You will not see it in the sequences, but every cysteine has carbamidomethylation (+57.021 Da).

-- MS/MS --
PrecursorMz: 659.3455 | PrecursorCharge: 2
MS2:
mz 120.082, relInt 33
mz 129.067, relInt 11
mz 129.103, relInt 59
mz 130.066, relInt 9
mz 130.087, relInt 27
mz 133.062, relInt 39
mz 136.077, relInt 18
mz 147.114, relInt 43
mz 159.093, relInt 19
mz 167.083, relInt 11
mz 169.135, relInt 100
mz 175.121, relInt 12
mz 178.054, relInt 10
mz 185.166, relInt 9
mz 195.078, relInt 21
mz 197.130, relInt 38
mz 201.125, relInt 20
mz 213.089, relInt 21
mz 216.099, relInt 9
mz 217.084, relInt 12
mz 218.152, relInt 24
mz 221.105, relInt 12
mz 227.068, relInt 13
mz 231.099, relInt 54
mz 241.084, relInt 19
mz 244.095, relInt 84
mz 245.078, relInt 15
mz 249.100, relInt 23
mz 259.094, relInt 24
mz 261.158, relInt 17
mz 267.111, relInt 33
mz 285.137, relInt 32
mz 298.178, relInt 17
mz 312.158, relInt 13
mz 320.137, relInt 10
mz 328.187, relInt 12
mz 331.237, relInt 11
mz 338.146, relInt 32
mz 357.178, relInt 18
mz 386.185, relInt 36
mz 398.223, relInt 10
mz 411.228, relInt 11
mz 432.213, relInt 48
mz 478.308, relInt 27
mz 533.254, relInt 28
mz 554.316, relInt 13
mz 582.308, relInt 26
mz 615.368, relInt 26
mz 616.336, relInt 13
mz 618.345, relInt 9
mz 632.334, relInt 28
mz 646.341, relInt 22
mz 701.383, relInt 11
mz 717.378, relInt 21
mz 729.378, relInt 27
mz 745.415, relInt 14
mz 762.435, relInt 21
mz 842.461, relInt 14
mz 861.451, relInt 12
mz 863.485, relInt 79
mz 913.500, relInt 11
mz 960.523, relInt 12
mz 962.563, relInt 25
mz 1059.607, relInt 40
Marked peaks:
ion	m/z
y1+	147.114
y2+	218.152
y3+	331.237
y4+	478.308
y5+	615.368
y6+	762.435
y7+	863.485
y8+	962.563
y9+	1059.607
b2+	259.094
y1-H2O+	129.103
y1-NH3+	130.087
y2-NH3+	201.125
y6-NH3+	745.415
b2-H2O+	241.084
a2+	231.099
internal-PVT	298.178
internal-TFH	386.185
internal-HFL	398.223
internal-TFHF	533.254
internal-PVTFH	582.308
internal-PVTFHF	729.378
F immonium	120.082
Call: EEPVTFHFLAK
Reliability: 99%
Molecular formula: C63H92N14O17
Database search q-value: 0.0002
Source protein: Merlin (NF2, P35240)
Residues: 89-99
Organism: Homo sapiens
Neutral mass: 1316.676 Da
Stretches of unproven order: none

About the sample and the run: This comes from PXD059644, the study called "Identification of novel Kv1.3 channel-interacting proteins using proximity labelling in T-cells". organism=Homo sapiens. The sample: strain: Jurkat clone E6-1; material: cells; medium: RPMI-1640 with 10% FBS. Proteolysis: trypsin. Analysis was carried out on Q Exactive. Processing: isotope clusters collapsed and converted to charge 1; other peaks left as measured.